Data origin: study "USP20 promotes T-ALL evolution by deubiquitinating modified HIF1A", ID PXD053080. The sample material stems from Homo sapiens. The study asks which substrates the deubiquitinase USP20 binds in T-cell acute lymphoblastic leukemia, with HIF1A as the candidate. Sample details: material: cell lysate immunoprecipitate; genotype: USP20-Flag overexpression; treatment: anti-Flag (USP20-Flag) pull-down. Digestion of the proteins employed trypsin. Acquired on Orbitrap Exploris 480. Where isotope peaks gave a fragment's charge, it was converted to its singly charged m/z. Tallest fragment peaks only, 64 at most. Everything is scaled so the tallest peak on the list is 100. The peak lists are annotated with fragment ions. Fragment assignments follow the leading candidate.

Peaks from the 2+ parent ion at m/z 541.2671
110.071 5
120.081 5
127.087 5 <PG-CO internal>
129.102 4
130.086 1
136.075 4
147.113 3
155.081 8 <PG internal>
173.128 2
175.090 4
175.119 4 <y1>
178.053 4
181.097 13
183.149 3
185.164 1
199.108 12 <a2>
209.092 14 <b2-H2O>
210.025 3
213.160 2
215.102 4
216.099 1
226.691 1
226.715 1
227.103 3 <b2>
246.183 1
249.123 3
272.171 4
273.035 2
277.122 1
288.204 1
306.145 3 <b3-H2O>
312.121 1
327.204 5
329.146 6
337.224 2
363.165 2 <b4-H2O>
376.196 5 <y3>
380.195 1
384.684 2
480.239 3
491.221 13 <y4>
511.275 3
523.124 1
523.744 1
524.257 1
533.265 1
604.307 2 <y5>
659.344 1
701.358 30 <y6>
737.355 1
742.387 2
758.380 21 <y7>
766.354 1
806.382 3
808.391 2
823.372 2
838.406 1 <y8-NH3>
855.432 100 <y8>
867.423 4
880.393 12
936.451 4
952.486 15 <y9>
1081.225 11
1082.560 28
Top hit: EPPGPIDNSR
How sure: 99%
Alternative assignments: -
PTMs: none
Theoretical neutral mass: 1080.5200 Da
Precursor mass error: -0.3 ppm
Explained intensity: 58%
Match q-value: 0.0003
From protein: Ubiquitin carboxyl-terminal hydrolase 20 (USP20, Q9Y2K6)
Residues: 838-847
Organism: Homo sapiens
Peptide ends: one end was not made by the enzyme
Residues the ladder does not order: N8-S9